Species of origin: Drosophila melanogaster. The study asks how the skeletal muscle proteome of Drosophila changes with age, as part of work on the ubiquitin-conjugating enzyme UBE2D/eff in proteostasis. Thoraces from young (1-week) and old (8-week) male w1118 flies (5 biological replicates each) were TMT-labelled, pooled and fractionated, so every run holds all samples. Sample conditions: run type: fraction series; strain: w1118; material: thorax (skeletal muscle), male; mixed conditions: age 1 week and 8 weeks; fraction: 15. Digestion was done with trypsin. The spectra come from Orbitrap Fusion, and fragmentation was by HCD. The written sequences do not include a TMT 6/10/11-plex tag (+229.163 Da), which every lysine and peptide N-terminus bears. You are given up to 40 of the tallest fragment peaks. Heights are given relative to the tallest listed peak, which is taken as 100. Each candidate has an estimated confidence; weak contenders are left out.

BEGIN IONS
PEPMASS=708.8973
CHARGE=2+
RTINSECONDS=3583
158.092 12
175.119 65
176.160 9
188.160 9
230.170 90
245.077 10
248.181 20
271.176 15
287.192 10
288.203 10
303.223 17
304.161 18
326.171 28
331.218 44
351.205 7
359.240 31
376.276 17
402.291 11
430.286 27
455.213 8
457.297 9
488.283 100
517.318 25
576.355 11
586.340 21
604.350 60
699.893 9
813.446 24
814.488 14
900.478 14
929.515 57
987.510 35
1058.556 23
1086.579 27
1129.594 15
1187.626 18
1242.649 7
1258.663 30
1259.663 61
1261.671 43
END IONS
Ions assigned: 488.283 is y(4); 230.170 is tag ion; 175.119 is y(1); 604.350 is b(4); 929.515 is b(7); 331.218 is b(1); 987.510 is y(9); 359.240 is y(3); 326.171 is internal PLD; 1086.579 is y(10); 430.286 is b(2); 517.318 is b(3); 813.446 is y(7); 1058.556 is b(8); 586.340 is b(4)-H2O; 303.223 is a(1); 271.176 is y(2)-NH3; 1129.594 is b(9); 814.488 is b(6); 900.478 is y(8); 158.092 is y(1)-NH3; 576.355 is a(4); 402.291 is a(2); 288.203 is y(2); 245.077 is internal DE; 699.893 is precursor-H2O++; 455.213 is internal PLDE
Peptide matches:
* TVSSPLDEALR, probability 99%
Mods: only the fixed ones | Theoretical neutral mass: 1415.7823 Da | Cleavages seen: 9 of 10 | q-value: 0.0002 | Observed mass: 1415.780 Da